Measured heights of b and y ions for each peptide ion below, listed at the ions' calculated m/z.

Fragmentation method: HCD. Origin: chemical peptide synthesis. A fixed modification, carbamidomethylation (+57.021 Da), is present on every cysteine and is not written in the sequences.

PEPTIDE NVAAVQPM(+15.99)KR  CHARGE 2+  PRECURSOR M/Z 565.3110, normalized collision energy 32
175.12	130	y1
214.12	633	b2
285.16	350	b3
338.18	25	y5 2+
356.19	285	b4
423.24	98	y7 2+
455.26	53	b5
458.76	429	y8 2+
508.29	76	y9 2+
547.30	451	y4
675.36	342	y5
774.43	391	y6
845.47	460	y7
916.50	999	y8

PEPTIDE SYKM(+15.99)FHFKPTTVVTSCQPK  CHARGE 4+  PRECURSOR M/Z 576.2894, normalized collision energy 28
147.11	18	y1
244.17	97	y2
251.10	26	b2
266.63	5	y4 2+
310.15	40	y5 2+
360.67	100	y6 2+
372.22	19	y3
379.20	17	b3
405.68	10	b6 2+
410.21	39	y7 2+
462.23	30	b11 3+
495.25	72	b12 3+
510.26	8	y9 2+
526.23	8	b4
528.27	34	b13 3+
532.25	145	y4
543.27	25	b8 2+
560.79	17	y10 2+
561.96	31	b14 3+
609.31	10	y11 2+
619.29	430	y5
642.32	45	b10 2+
673.30	23	b5
684.68	13	y17 3+
692.84	197	b11 2+
719.35	13	b18 3+
720.33	999	y6
742.37	564	b12 2+
746.90	8	y13 2+
791.91	99	b13 2+
810.36	38	b6
819.40	323	y7
842.43	15	b14 2+
918.47	23	y8
957.43	38	b7
1085.52	17	b8

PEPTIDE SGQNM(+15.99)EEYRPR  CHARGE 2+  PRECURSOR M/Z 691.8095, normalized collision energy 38
145.06	247	b2
175.12	356	y1
272.17	999	y2
273.12	263	b3
360.69	161	y5 2+
387.16	217	b4
425.21	59	y6 2+
428.27	125	y3
555.75	41	y8 2+
591.34	507	y4
720.38	225	y5
849.42	212	y6
1110.50	42	y8

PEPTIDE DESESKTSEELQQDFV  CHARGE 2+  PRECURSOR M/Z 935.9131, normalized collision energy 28
118.09	100	y1
245.08	568	b2
265.15	999	y2
332.11	224	b3
380.18	122	y3
461.15	164	b4
508.24	557	y4
548.18	187	b5
561.73	216	b10 2+
618.27	448	b11 2+
636.30	335	y5
676.28	182	b6
682.30	335	b12 2+
746.33	339	b13 2+
749.38	212	y6
777.33	409	b7
803.84	431	b14 2+
864.36	233	b8
878.40	150	y15 2+
993.40	569	b9
1122.44	918	b10
1235.53	855	b11
1363.59	419	b12
1410.67	116	y12

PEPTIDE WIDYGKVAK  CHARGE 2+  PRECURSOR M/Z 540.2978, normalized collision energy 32
147.11	260	y1
218.15	179	y2
300.17	89	b2
317.22	38	y3
390.72	24	y7 2+
415.20	29	b3
502.33	85	y5
665.40	257	y6
780.43	999	y7
862.45	22	b7
893.51	271	y8

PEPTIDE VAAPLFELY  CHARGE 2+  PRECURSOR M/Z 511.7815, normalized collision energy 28
171.11	159	b2
182.08	999	y1
242.15	74	b3
295.17	350	y2
339.20	28	b4
424.21	30	y3
452.29	159	b5
599.36	222	b6
728.40	608	b7
781.41	75	y6
841.48	156	b8
852.45	26	y7